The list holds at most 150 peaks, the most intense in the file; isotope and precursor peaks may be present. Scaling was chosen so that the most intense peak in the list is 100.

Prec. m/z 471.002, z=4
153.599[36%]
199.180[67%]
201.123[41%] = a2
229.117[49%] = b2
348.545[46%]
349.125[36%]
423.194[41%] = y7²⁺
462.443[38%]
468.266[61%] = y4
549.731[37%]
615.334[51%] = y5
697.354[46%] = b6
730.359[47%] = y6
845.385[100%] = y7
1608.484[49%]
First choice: DLKPENILLDDFGHVR (high)
Theoretical neutral mass: 1879.9792 Da
Bond coverage: 6 of 15
Order not fixed by the main ion series: D1-L2, K3-N6, G13-R16

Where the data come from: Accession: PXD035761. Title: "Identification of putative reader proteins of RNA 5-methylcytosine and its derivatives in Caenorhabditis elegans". Sample origin: Caenorhabditis elegans. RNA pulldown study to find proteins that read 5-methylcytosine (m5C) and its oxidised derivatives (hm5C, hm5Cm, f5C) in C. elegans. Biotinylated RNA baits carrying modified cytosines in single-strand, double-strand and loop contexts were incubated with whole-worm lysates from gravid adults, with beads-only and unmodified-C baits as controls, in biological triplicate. Conditions of this sample: material: whole worm lysate, RNA bait pulldown; time: gravid adult; medium: NGM plates with E. coli HB101. The peptides come from proteins digested with trypsin. MS used: Q Exactive. Fragments with a clear isotope pattern were recalculated as singly charged ions.